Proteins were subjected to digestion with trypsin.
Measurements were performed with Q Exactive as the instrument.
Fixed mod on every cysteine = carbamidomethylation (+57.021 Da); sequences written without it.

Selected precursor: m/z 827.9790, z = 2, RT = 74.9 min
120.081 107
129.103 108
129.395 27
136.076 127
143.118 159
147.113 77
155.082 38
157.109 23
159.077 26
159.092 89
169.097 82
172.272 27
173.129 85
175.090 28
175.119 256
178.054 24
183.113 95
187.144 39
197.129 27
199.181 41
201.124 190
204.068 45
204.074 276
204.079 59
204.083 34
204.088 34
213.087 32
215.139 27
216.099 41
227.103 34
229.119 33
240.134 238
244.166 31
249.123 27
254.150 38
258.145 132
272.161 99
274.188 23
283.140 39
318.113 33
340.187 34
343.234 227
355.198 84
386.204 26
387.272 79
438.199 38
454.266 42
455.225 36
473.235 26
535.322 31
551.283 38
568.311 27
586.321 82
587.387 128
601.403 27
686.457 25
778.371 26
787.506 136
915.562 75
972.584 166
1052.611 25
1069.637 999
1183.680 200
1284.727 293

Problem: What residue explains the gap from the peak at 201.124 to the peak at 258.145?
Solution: The spacing comes out at 57.021. That corresponds to glycine (G), residue mass 57.021.

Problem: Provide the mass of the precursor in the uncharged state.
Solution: The neutral mass is 1653.943 Da, from (m/z − 1.00728) × 2.

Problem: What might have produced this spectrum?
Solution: VTGITNPGQTVSILVR
Chance of being right: 99%

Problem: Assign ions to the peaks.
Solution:
- int PG, 155.08
- y1-H2O, 157.11
- int TG, 159.08
- a2, 173.13
- y1, 175.12
- b2-H2O, 183.11
- int IT-CO, 187.14
- int IT-H2O, 197.13
- b2, 201.12
- int IT, 215.14
- int TN, 216.10
- b3-H2O, 240.13
- int TGI-H2O, 254.15
- b3, 258.15
- int TGI, 272.16
- y2, 274.19
- int PGQ, 283.14
- int GITN, 386.20
- y3, 387.27
- b5-H2O, 454.27
- y10²⁺, 535.32
- b6-H2O, 568.31
- b6, 586.32
- y5, 587.39
- y6, 686.46
- y7, 787.51
- y8, 915.56
- y9, 972.58
- y10-NH3, 1052.61
- y10, 1069.64
- y11, 1183.68
- y12, 1284.73

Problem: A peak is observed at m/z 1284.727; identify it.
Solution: The peak at m/z 1284.727 is the ion y12, which here means the last 12 residues (TNPGQTVSILVR), charge 1+.